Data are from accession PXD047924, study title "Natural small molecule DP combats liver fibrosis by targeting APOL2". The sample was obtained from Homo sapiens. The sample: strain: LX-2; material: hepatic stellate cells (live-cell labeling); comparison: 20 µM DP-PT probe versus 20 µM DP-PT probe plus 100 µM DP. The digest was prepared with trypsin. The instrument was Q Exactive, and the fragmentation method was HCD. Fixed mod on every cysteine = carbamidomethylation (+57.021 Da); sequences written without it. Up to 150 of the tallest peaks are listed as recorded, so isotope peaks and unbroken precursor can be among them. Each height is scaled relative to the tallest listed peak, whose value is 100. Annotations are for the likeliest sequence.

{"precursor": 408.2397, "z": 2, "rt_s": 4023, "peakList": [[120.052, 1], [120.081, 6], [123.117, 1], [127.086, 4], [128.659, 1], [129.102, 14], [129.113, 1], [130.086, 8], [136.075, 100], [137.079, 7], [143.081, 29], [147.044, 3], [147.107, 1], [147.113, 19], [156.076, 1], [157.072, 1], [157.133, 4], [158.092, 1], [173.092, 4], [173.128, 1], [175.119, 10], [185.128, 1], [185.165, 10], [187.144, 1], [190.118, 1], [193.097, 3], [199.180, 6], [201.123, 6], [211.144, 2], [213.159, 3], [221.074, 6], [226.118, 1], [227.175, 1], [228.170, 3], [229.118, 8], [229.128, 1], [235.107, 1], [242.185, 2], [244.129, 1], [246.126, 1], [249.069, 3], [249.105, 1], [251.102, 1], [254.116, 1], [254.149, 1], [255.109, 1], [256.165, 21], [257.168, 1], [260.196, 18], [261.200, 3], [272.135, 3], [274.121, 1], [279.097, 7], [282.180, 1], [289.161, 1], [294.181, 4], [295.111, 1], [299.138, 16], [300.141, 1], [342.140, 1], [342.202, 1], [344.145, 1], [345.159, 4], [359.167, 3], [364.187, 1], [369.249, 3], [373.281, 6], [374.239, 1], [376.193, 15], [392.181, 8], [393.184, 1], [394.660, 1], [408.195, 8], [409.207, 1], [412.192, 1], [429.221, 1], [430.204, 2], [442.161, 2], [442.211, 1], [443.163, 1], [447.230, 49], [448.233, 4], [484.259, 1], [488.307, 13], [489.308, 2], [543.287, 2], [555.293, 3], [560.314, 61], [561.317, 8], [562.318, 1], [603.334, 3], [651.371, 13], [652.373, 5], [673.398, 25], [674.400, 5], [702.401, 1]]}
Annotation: immonium R = 129.113, b1 = 143.081, internal LA-CO = 157.133, y1-NH3 = 158.092, y1 = 175.119, internal LA = 185.128, internal IL-CO = 199.180, internal IL = 227.175, a2 = 228.170, b2 = 256.165, b2 isotope = 257.168, y2-NH3 = 272.135, y2 = 289.161, y3-NH3 = 359.167, b3 = 369.249, y3 = 376.193, y4-H2O = 429.221, y4-NH3 = 430.204, y4 = 447.230, y4 isotope = 448.233, y5-NH3 = 543.287, y5 = 560.314, y5 isotope = 561.317, y5 2nd isotope = 562.318, y6 = 673.398, y6 isotope = 674.400
Proposed peptides:
  [+43.0058]-VILASNR - fairly high
Share of listed intensity explained: 42%; Bond coverage: 6 of 6; Measured neutral mass: 814.465 Da